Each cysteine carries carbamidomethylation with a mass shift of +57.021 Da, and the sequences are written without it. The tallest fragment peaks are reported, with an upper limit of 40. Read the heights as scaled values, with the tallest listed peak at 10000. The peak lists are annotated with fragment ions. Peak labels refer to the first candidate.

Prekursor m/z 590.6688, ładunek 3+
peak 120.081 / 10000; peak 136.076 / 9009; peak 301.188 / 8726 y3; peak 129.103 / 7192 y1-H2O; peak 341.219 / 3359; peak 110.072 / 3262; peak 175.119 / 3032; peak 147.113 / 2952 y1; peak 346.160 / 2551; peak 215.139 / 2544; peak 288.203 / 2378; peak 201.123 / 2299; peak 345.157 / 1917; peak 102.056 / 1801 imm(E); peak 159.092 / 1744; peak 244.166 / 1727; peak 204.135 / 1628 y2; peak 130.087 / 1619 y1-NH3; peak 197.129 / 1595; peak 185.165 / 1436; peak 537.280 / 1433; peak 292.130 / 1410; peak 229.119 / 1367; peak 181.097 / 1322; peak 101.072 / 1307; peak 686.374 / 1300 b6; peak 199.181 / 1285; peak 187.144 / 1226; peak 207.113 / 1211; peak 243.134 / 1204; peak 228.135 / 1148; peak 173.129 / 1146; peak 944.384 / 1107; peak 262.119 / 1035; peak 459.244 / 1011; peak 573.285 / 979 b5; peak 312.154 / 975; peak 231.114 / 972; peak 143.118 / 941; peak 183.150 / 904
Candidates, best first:
1) LKSEDLLELDLTVPGK	fairly confident
Mods: none | Monoisotopic mass: 1768.9822 Da | Precursor mass error: +1.3 ppm | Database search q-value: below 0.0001 | Protein match: Fe-S cluster assembly protein dre2 (dre2, Q871G3) | Neutral mass: 1768.985 Da | Residues the ladder does not order: L1-D5, L7-V13

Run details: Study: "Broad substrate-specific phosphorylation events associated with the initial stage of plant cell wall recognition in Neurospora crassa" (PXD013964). In terms of species, the sample is from Neurospora crassa. The sample: strain: FGSC 2489; genotype: wild type; medium: Vogel's salts, pre-grown on 2% sucrose; treatment: D-galacturonic acid + L-rhamnose; dose: 1 mM each; time: 2 minute. Digestion was done with trypsin. Source instrument: Q Exactive.